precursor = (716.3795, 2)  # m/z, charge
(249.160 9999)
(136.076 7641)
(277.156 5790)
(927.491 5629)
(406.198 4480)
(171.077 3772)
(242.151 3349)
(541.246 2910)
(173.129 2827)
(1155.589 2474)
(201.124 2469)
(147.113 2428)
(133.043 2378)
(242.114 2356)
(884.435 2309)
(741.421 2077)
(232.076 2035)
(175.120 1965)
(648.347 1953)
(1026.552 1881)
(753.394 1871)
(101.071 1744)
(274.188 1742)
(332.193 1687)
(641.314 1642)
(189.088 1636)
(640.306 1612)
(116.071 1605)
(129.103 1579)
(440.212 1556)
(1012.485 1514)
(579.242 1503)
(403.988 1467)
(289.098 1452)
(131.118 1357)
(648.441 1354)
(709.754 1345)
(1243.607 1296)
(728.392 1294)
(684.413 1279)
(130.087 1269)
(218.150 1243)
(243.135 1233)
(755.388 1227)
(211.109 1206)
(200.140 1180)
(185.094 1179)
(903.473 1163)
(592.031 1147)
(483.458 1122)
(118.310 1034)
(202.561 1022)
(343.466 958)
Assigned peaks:
  101.071 imm. Q
  129.103 y1-H2O
  130.087 y1-NH3
  136.076 imm. Y
  147.113 y1
  242.151 internal LQ
  243.135 internal IE
  249.160 a2
  277.156 b2
  332.193 y3
  406.198 b3
  684.413 y7
  741.421 y8
  927.491 y10
  1026.552 y11
  1155.589 y12
Plausible peptides:
1) YIEVGEGPAALQGK, firm
Modified residues: none; Molecular formula: C64H102N16O21; Error: +2.7 ppm; Bond coverage: 7 of 13; From protein: Rho GTPase-activating protein 32 (Arhgap32, Q811P8); Residues: 621-634; Taxon: Mus musculus; Precursor neutral mass: 1430.744 Da; Order not shown by the fragments: Y1-I2, G5-E6, P8-L11, Q12-G13

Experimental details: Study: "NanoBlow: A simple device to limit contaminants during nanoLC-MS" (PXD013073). Origin (species): Mus musculus. The sample: material: brain tryptic digest; dose: 100 ng peptide injected. Enzyme used for proteolysis: trypsin. For these measurements the instrument was Q Exactive and fragmentation was done by HCD.